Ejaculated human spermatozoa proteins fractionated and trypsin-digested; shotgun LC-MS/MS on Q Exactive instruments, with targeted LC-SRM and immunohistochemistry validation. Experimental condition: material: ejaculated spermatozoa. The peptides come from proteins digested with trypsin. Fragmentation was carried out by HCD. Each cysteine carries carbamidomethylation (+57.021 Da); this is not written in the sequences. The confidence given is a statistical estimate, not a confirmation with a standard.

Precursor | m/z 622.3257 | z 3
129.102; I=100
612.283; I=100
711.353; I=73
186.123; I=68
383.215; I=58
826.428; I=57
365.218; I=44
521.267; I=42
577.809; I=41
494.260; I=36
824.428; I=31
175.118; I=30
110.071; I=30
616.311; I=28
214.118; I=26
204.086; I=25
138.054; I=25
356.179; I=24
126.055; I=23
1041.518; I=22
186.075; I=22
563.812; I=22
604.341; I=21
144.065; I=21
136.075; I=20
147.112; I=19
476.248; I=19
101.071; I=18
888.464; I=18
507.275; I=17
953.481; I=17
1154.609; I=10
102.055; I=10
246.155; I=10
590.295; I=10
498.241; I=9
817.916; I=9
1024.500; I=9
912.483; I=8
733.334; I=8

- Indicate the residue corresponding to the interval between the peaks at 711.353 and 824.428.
  The gap equals 113.075 and corresponds to leucine or isoleucine (L/I), which has a residue mass of 113.084.

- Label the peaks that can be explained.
  102.06	imm. E
110.07	imm. H
175.12	y1
186.12	a2
214.12	b2
246.16	y2
356.18	y6(2+)
383.22	y3
498.24	y4
521.27	b9(2+)
577.81	b10(2+)
590.30	y10(2+)
612.28	y5
616.31	precursor-H2O(3+)
711.35	y6
817.92	y14-NH3(2+)
824.43	y7
826.43	y14(2+)
912.48	b8
953.48	y8
1024.50	b9-NH3
1041.52	b9
1154.61	b10

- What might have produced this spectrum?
  NVKRTSPEELVNDHAR
Certainty: 0.99

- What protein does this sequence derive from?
  Sperm protein associated with the nucleus on the X chromosome C (SPANXC, Q9NY87), residues 58 to 73.

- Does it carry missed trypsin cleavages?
  Yes, 2: after K3 and R4.

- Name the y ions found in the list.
  y1, y2, y3, y4, y5, y6, y7, y8, y10 and y14.

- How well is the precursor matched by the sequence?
  Error +0.1 ppm vs. calculated m/z 622.3257.